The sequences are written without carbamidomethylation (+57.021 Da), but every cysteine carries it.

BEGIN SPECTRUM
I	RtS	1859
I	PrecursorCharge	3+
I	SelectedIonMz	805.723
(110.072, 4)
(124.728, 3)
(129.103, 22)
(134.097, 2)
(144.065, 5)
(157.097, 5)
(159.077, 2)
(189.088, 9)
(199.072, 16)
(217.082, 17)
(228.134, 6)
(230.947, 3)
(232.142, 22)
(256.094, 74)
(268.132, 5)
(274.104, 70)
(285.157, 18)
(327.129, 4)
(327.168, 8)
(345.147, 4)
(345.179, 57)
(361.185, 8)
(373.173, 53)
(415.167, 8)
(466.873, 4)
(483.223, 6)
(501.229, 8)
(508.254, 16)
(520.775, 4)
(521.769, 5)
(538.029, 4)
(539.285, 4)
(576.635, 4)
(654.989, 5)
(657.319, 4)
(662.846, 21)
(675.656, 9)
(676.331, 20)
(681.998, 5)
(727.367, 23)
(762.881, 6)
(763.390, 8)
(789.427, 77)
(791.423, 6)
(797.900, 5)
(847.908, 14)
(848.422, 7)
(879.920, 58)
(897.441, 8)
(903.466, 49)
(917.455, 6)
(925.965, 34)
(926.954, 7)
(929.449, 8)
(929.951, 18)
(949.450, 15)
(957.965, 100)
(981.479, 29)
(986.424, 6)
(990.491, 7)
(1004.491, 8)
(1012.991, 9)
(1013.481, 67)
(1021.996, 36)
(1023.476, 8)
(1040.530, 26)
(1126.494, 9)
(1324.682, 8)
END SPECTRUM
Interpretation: DTGVQGVM(+15.99)SAEGNLHNPALFEGR
Estimated probability: 0.99
Chemical formula: C101H159N31O36S | Bonds covered: 15 of 22 | Source protein: tRNA-dihydrouridine(16/17) synthase [NAD(P)(+)]-like (DUS1L, Q6P1R4) | Protein positions: 223-245 | Precursor neutral mass: 2414.147 Da | Stretches of unproven order: D1-T2, M8-S9, G12-L14, P17-L19, G22-R23
Fragment ions: 957.965 y18(2+), 789.427 y7, 256.094 b3-H2O, 274.104 b3, 1013.481 y19-NH3(2+), 879.920 y16(2+), 345.179 a4, 373.173 b4, 903.466 y8, 1021.996 y19(2+), 925.965 y18-CH4SO(2+), 1040.530 y9, 727.367 y13(2+), 129.103 int GV-CO, 232.142 y2, 662.846 y12(2+), 285.157 int GVQ, 217.082 b2, 508.254 y4, 199.072 b2-H2O, 949.450 y18-NH3(2+), 189.088 a2, 1012.991 y19-H2O(2+), 1324.682 y12, 501.229 b5, 929.449 y17(2+), 361.185 y3, 762.881 y14(2+), 483.223 b5-H2O, 228.134 int VQ, 157.097 int GV, 520.775 y9(2+), 657.319 b7, 110.072 imm H, 159.077 int TG

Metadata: The sample was prepared from Homo sapiens. The protease here was trypsin. Spectra were acquired by HCD fragmentation.